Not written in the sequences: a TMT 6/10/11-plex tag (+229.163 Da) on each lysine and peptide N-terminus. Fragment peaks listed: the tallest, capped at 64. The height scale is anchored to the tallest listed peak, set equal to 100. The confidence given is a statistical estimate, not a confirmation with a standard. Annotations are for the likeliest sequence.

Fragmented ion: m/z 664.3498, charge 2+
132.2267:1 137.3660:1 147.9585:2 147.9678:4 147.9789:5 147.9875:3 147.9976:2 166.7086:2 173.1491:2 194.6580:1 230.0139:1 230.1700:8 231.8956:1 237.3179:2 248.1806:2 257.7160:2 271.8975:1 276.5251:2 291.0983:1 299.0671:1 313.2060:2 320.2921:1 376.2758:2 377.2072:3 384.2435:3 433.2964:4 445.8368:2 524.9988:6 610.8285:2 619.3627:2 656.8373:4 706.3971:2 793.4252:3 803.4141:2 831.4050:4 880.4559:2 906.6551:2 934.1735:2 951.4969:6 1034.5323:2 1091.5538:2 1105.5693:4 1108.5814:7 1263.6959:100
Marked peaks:
  230.1700 tag ion
  376.2758 y1
  377.2072 b1
  384.2435 b2-CH4SO
  433.2964 y2
  619.3627 y4
  706.3971 y5
  793.4252 y6
  831.4050 b7-CH4SO
  880.4559 y7
  951.4969 y8
Rank 1: M(+15.99)ASSSGEGK (90%)
Modifications: oxidation on M1
Calculated mass: 1326.6855 Da
Explained intensity: 18%
Backbone bonds with an ion: 7 of 8
Order not shown by the fragments: G6-E7

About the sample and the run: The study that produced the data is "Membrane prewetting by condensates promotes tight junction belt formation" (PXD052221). The sample analysed here came from Canis lupus familiaris. APEX2 biotin-phenol labelling, SP3 digestion with trypsin, TMT10plex labelling, high-pH fractionation into 6 fractions, nanoLC on Orbitrap Fusion Lumos, data-dependent acquisition. The sample: strain: MDCK-II. Digestion enzyme: trypsin. Data acquired on Orbitrap Fusion Lumos.